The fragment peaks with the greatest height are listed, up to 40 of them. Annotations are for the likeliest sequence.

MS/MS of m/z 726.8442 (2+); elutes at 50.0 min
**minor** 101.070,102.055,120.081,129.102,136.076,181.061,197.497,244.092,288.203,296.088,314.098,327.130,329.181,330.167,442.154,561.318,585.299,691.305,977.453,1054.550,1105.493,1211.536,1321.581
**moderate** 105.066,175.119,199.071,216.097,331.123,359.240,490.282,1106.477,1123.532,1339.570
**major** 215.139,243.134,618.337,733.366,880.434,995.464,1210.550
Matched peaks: y11 1210.550, y9 995.464, y6 618.337, y8 880.434, a2 215.139, y7 733.366, b2 243.134, internal SQ 216.097, y10 1123.532, internal SQD 331.123, y4 490.282, y1 175.119, y3 359.240, b3 330.167, imm(F) 120.081, y5 561.318, y12-H2O 1321.581, internal QD 244.092, imm(Q) 101.070, imm(E) 102.055, y9-H2O 977.453, y2 288.203
Proposed peptides:
* IESQDFDGAMALR 99%
Mods: none
Elemental formula: C61H97N17O22S
Precursor error: +1.6 ppm
Intensity explained: 87%
Bond coverage: 11 of 12
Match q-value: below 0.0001
Taxon: Sordaria macrospora
Peptide ends: one end was not made by the enzyme

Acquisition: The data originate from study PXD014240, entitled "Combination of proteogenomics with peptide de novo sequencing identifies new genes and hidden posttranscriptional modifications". The biological material was derived from Sordaria macrospora. Sample conditions: strain: R19027 (wild type); genotype: wild type; genome: PRJNA391581; material: mycelium; time: 7 days; medium: BMM liquid medium; method: trypsin digestion, pH 8. The sample was digested using trypsin.